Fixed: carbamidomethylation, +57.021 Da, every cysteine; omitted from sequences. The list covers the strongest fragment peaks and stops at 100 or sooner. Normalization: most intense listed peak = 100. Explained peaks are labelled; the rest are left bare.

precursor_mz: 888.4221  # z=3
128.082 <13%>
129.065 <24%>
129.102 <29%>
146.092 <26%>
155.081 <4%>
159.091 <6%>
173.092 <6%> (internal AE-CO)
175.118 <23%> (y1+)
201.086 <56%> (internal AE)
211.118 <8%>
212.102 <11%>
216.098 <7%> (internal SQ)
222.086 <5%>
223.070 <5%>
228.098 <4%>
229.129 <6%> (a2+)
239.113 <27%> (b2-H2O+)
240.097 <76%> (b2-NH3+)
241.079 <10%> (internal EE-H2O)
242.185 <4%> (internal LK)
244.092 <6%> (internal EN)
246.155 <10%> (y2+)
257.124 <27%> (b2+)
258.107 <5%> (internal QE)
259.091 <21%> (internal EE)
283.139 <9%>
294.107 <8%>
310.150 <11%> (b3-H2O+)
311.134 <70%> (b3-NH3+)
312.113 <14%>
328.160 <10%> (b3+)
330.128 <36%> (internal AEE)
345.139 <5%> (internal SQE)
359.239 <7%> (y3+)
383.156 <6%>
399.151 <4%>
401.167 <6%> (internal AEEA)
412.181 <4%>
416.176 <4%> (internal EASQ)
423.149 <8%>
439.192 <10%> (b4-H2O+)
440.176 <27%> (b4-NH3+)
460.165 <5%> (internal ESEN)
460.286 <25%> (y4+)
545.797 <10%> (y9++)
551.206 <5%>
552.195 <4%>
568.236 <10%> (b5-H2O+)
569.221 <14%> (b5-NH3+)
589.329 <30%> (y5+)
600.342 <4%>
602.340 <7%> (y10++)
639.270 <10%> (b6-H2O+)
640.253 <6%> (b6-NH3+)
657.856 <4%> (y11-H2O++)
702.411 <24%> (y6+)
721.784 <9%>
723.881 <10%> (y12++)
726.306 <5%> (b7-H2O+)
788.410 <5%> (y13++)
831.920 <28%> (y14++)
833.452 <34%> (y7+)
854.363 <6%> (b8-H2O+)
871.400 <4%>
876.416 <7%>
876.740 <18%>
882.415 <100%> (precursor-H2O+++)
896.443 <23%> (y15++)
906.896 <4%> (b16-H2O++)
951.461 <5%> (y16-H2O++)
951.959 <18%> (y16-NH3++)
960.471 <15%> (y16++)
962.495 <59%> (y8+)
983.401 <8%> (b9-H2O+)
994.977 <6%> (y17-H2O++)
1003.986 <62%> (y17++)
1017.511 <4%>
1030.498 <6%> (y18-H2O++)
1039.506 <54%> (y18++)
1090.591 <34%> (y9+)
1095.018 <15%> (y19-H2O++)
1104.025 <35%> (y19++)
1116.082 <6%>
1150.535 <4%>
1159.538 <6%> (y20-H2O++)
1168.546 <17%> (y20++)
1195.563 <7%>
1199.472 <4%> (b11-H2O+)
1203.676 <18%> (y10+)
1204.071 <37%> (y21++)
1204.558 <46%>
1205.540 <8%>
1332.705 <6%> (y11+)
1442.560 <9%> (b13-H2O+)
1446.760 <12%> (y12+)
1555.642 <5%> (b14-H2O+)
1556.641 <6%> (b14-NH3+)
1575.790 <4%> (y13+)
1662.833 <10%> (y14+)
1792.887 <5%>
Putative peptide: QQAEEASQESENELKEMIETLAR
Est. probability: 99%
Competing matches: none close
Modified residues: none; Protein: Oxidized low-density lipoprotein receptor 1 (OLR1, P78380); Location: 89-111; Observed mass: 2662.244 Da; Residues the ladder does not order: none

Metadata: Taxon: Homo sapiens. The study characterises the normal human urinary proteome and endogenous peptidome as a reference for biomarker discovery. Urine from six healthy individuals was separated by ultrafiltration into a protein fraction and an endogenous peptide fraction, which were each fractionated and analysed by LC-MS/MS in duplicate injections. Recorded for this sample: material: urine; clinical group: healthy; extract: protein fraction (ultrafiltration retentate, digested); fraction: fraction 6; method: LC-MS/MS, Q Exactive. The fragmentation method was HCD.